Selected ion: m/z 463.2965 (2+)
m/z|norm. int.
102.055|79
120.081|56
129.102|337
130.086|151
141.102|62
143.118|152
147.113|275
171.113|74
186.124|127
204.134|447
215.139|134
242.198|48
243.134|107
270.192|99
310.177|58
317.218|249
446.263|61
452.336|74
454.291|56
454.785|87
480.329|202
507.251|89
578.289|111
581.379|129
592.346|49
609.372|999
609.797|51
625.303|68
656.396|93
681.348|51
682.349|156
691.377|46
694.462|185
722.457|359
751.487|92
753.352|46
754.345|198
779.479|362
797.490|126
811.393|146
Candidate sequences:
1. RIPIELGK [confident, 99%]
Elemental formula: C42H76N12O11
Bond coverage: 5 of 7
From protein: Long-chain-fatty-acid--CoA ligase (Celly_2547, F0RIM0)
Residues: 208-215
Observed mass: 924.578 Da
Labelled peaks: {"147.113": "y1+", "204.134": "y2+", "317.218": "y3+", "446.263": "y4+", "656.396": "y6+", "270.192": "b2+", "480.329": "b4+", "609.372": "b5+", "722.457": "b6+", "779.479": "b7+", "129.102": "y1-H2O+", "130.086": "y1-NH3+", "186.124": "y2-H2O+", "592.346": "b5-NH3+", "242.198": "a2+", "452.336": "a4+", "581.379": "a5+", "694.462": "a6+", "751.487": "a7+", "454.291": "parent-H2O++", "454.785": "parent-NH3++", "143.118": "int LG-CO", "171.113": "int LG", "215.139": "int IE-CO", "243.134": "int IE", "102.055": "imm. E"}

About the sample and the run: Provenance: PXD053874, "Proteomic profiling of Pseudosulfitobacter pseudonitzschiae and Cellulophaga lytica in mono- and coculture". The study's record names Cellulophaga lytica and Pseudosulfitobacter pseudonitzschiae. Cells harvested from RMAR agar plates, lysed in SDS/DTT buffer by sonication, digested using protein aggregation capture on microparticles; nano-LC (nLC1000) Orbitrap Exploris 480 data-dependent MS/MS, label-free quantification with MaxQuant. The sample: material: cells from agar colonies; medium: RMAR agar (1.2% agar). Digestion enzyme: trypsin. The mass spectrometer used was Orbitrap Exploris 480, with HCD as the fragmentation method.